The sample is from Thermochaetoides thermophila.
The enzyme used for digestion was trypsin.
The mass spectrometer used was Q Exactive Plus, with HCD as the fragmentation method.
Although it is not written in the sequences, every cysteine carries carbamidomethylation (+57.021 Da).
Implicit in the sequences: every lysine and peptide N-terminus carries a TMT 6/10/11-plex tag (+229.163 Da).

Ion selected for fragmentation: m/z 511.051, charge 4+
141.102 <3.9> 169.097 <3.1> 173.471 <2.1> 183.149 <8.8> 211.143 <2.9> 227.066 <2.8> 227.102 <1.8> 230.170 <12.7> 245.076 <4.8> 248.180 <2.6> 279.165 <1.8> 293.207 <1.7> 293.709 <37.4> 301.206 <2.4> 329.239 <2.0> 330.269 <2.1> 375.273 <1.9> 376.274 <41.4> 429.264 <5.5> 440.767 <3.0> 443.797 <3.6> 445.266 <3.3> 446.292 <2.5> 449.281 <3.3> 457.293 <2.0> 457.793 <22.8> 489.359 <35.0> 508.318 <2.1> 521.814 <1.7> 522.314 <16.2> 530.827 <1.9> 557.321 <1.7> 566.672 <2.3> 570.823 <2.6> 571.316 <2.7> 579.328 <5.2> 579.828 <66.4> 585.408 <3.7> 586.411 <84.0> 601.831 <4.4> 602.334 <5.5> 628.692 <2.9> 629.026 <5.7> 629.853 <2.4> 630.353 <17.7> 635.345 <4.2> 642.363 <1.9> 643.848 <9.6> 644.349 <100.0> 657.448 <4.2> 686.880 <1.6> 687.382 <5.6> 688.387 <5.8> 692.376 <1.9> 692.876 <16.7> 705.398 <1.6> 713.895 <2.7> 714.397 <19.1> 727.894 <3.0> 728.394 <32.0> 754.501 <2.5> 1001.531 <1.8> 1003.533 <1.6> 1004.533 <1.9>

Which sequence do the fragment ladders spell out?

Precursor neutral mass is 2040.175 Da (m/z 511.051, charge state 4+).

Stepping through the y ions from the C-terminus, beginning from water plus a proton (19.018):
y1 376.274: +357.256 = K(+229.16)
y2 489.359: +113.085 = L/I
y3 586.411: +97.052 = P
y4 657.448: +71.037 = A
y5 754.501: +97.053 = P
MH+ exceeds the last y ion by 1286.68, corresponding to a gap of unknown composition

Starting from a proton (1.007), the b series reads from the N-terminus:
b1 301.206: +300.199 = A with the terminal +229.16
b2 429.264: +128.058 = Q
b3 557.321: +128.057 = Q

The complement of y 754.501 lies 730.37 from b 557.321: a gap of unknown composition

Together the steps give AQQ[730.37]PAPLK, with each open stretch written as its mass. I and L are not distinguished.

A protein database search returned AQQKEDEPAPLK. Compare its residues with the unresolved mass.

- K(tmt)EDE: calculated 730.370, observed 730.37
Its calculated mass is 2040.182 Da, and the precursor gives 2040.175.

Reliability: 99%
Identified fragments: [(141.102, "internal-PA-CO"), (169.097, "internal-PA"), (183.149, "internal-PL-CO"), (211.143, "internal-PL"), (227.066, "internal-ED-H2O"), (227.102, "internal-EP"), (230.170, "tag ion"), (245.076, "internal-ED"), (293.709, "y3^2+"), (301.206, "b1"), (376.274, "y1"), (429.264, "b2"), (449.281, "b4-NH3^2+"), (457.793, "b4^2+"), (489.359, "y2"), (522.314, "b5^2+"), (557.321, "b3"), (570.823, "b6-H2O^2+"), (571.316, "b6-NH3^2+"), (579.828, "b6^2+"), (586.411, "y3"), (602.334, "internal-KED"), (635.345, "b7-H2O^2+"), (644.349, "b7^2+"), (657.448, "y4"), (692.876, "b8^2+"), (728.394, "b9^2+"), (754.501, "y5")]